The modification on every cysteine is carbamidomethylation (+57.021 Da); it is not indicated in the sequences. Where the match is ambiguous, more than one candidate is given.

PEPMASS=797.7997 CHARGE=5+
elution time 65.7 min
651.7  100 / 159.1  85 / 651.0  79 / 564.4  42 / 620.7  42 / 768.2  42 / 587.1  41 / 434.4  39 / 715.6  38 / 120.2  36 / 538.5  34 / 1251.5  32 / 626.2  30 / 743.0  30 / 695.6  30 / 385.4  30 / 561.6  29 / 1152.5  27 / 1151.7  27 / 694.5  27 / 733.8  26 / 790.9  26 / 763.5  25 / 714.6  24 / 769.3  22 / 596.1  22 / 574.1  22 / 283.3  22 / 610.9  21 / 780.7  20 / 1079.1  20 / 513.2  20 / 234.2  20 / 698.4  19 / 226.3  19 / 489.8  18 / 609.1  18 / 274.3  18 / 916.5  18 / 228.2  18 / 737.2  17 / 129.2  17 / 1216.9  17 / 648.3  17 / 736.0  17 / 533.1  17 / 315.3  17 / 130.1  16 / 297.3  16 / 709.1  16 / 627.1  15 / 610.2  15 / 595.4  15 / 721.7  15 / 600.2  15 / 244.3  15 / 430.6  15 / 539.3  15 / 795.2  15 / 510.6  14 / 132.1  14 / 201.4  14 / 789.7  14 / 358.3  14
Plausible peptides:
- KVQHAPPEMGPQPSAEASWQFFM(ox)SDKPLNLSVSLSK (high, 90%)
Modifications: oxidation on M23; Chemical formula: C178H274N46O54S2; Theoretical neutral mass: 3983.9550 Da; Precursor mass error: +1.8 ppm; Bond coverage: 9 of 35; Protein's organism: Mus musculus
Fragment ions:
651.7  100 unknown / 159.1  85 imm W / 651.0  79 b12++ or y12++ / 564.4  42 b5+ / 620.7  42 y6+ / 768.2  42 unknown / 587.1  41 b11++ / 434.4  39 y4+ / 715.6  38 unknown / 120.2  36 imm F / 538.5  34 b10++ / 1251.5  32 y22++ / 626.2  30 unknown / 743.0  30 b14++ / 695.6  30 unknown / 385.4  30 unknown / 561.6  29 unknown / 1152.5  27 unknown / 1151.7  27 unknown / 694.5  27 unknown / 733.8  26 y7+ / 790.9  26 unknown / 763.5  25 unknown / 714.6  24 unknown / 769.3  22 unknown / 596.1  22 unknown / 574.1  22 unknown / 283.3  22 unknown / 610.9  21 unknown / 780.7  20 unknown / 1079.1  20 unknown / 513.2  20 unknown / 234.2  20 y2+ / 698.4  19 unknown / 226.3  19 unknown / 489.8  18 unknown / 609.1  18 unknown / 274.3  18 unknown / 916.5  18 unknown / 228.2  18 b2+ / 737.2  17 unknown / 129.2  17 unknown / 1216.9  17 unknown / 648.3  17 unknown / 736.0  17 unknown / 533.1  17 unknown / 315.3  17 unknown / 130.1  16 unknown / 297.3  16 unknown / 709.1  16 unknown / 627.1  15 unknown / 610.2  15 unknown / 595.4  15 unknown / 721.7  15 unknown / 600.2  15 unknown / 244.3  15 unknown / 430.6  15 unknown / 539.3  15 unknown / 795.2  15 unknown / 510.6  14 unknown / 132.1  14 unknown / 201.4  14 unknown / 789.7  14 unknown / 358.3  14 unknown

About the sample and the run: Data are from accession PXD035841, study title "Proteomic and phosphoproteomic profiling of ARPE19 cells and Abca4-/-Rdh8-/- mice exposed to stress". The study's record names Homo sapiens and Mus musculus. Recorded for this sample: genotype: Abca4-/-Rdh8-/- double knockout; material: retina. Proteolysis was carried out with trypsin. Measured on Orbitrap Fusion Lumos (HCD). Low-resolution MS/MS; allow 0.5 m/z on fragment masses.